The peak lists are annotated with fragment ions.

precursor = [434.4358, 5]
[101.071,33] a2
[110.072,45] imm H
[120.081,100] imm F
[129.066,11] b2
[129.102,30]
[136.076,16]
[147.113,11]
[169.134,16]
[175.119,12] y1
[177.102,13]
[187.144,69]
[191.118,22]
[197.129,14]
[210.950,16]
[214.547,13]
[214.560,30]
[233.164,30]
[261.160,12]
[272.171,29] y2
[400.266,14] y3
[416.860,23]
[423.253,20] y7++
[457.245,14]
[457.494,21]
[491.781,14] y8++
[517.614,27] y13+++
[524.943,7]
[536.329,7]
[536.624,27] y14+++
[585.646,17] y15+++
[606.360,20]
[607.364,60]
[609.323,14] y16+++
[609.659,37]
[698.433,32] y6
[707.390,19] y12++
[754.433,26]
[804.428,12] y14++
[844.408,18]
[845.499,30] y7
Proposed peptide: GATIAFGHGFNIHFGQIKPR (99%)
Modified residues: none
Calculated monoisotopic mass: 2167.1439 Da
Mass error: -0.6 ppm
From protein: Ketol-acid reductoisomerase (NADP(+)) (ilvC, B9LA88)
Order not shown by the fragments: G1-A2, T3-I4, G9-I12, G15-I17

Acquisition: Origin (species): Nautilia sp. PV-1. Sample details: strain: PV-1; material: cells; genome: NZ_CP026530. Digestion protease: trypsin. For these measurements the instrument was Q Exactive HF.